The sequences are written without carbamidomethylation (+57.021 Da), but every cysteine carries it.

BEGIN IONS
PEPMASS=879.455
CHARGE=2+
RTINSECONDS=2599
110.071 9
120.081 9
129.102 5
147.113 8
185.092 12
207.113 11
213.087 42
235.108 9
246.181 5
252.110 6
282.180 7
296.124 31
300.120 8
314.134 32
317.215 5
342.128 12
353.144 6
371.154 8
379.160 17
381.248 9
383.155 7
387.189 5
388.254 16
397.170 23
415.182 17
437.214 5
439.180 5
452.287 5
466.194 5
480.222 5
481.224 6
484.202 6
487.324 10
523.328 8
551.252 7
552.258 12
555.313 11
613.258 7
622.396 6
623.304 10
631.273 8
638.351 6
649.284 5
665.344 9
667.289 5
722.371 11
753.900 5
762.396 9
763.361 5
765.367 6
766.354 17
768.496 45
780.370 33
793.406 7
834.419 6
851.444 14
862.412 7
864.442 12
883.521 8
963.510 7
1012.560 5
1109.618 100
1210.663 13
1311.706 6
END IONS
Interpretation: FSPDTTPEDPALVAAVK
Match probability: 0.99
Mods: none; Molecular formula: C79H124N18O27; Calculated mass: 1756.8883 Da; Explained intensity: 55%; Cleavages seen: 12 of 16; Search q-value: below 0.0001
Fragment annotation: 147.113 is y1, 246.181 is y2, 317.215 is y3, 388.254 is y4, 487.324 is y5, 768.496 is y8, 883.521 is y9, 1012.560 is y10, 1109.618 is y11, 555.313 is y11²⁺, 1210.663 is y12, 1311.706 is y13, 762.396 is y15²⁺, 235.108 is b2, 649.284 is b6, 129.102 is y1-H2O, 631.273 is b6-H2O, 207.113 is a2, 282.180 is int(PAL), 296.124 is int(PDT-H2O), 300.120 is int(SPD), 314.134 is int(PDT), 342.128 is int(PED), 381.248 is int(PALV), 415.182 is int(PDTT), 439.180 is int(PEDP), 452.287 is int(PALVA), 623.304 is int(PEDPAL), 120.081 is immonium F

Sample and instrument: The protease here was trypsin. Acquisition: HCD on Q Exactive.